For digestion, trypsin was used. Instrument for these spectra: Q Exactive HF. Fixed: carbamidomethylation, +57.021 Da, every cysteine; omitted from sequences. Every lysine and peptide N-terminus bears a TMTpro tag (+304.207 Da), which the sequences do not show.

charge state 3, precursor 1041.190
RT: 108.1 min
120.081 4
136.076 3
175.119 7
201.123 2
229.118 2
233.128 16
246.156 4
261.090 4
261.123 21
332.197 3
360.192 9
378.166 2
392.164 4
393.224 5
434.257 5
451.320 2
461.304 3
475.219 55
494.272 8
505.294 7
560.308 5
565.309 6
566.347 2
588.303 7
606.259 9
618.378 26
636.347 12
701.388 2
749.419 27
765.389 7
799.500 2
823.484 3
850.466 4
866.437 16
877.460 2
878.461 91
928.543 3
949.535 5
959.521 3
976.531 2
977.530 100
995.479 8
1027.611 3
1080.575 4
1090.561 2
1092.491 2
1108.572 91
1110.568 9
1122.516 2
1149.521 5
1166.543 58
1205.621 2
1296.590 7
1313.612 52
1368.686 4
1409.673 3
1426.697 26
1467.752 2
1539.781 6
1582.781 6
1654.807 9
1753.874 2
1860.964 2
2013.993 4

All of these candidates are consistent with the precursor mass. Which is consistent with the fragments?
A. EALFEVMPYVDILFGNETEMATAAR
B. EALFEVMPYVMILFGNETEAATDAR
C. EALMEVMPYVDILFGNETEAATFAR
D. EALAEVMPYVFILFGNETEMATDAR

C fits best. The counts of b and y ions that match are 5 for A, 5 for B, 27 for C and 5 for D.

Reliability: firm, 99%
Ion assignments: 175.119 (y1) | 246.156 (y2) | 393.224 (y3) | 494.272 (y4) | 565.309 (y5) | 636.347 (y6) | 765.389 (y7) | 866.437 (y8) | 995.479 (y9) | 1166.543 (y11) | 1313.612 (y12) | 1426.697 (y13) | 1539.781 (y14) | 1654.807 (y15) | 1753.874 (y16) | 2013.993 (y18) | 434.257 (b1) | 505.294 (b2) | 618.378 (b3) | 749.419 (b4) | 878.461 (b5) | 977.530 (b6) | 1108.572 (b7) | 1205.621 (b8) | 1368.686 (b9) | 1467.752 (b10) | 1582.781 (b11) | 1092.491 (y10-NH3) | 1149.521 (y11-NH3) | 1296.590 (y12-NH3) | 1409.673 (y13-NH3) | 959.521 (b6-H2O) | 1090.561 (b7-H2O) | 850.466 (a5) | 949.535 (a6) | 1080.575 (a7) | 201.123 (EV-CO internal) | 229.118 (EV internal) | 233.128 (PY-CO internal) | 261.090 (ME internal) | 261.123 (PY internal) | 360.192 (PYV internal) | 378.166 (YVD internal) | 392.164 (MPY internal) | 475.219 (PYVD internal) | 588.303 (PYVDI internal) | 701.388 (PYVDIL internal) | 120.081 (F immonium) | 136.076 (Y immonium)